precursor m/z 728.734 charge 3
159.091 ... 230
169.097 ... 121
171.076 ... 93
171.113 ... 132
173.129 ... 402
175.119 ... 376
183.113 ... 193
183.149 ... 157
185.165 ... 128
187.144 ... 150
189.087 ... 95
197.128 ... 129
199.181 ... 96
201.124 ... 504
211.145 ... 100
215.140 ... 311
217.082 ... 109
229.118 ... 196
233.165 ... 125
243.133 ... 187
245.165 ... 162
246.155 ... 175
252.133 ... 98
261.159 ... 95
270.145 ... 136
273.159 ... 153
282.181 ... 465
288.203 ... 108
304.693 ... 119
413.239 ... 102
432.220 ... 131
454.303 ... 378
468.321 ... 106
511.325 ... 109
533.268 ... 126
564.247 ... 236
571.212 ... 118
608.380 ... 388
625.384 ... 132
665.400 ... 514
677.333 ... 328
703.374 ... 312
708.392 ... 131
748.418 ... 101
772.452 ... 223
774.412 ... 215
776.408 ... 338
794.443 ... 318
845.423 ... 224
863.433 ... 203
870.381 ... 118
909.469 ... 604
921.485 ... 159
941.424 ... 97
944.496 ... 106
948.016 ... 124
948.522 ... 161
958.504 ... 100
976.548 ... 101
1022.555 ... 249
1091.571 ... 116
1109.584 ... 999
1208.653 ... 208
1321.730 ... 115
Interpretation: LSVPATFM[Oxidation]LVSLDEGPGPPIK
Probability: 0.90
Mods: oxidation on M8
Molecular formula: C100H162N22O30S
Explained intensity: 58%
Backbone bonds with an ion: 11 of 20
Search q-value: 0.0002
Protein match: Ubiquitin carboxyl-terminal hydrolase 9X (USP9X, Q93008)
Location: 2199-2219
Species: Homo sapiens
Precursor neutral mass: 2183.180 Da
Ions assigned:
y4: 454.303
y5: 511.325
y6: 608.380
y6^2: 304.693
y7: 665.400
y8: 794.443
y9: 909.469
y10: 1022.555
y11: 1109.584
y12: 1208.653
y13: 1321.730
b2: 201.124
b8: 863.433
y11-H2O: 1091.571
b2-H2O: 183.113
b3-H2O: 282.181
b8-H2O: 845.423
b9-H2O: 958.504
a2: 173.129
int PA: 169.097
int PI-CO: 183.149
int VP: 197.128
int PI: 211.145
int LD: 229.118
int PGP: 252.133
int PAT: 270.145
int PATFM[Oxidation]: 564.247
int PATFM[Oxidation]L: 677.333

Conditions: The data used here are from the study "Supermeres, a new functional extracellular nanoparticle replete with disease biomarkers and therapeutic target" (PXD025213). Organism(s): Homo sapiens. Proteins were cut into peptides with trypsin. Measured on Q Exactive Plus (HCD).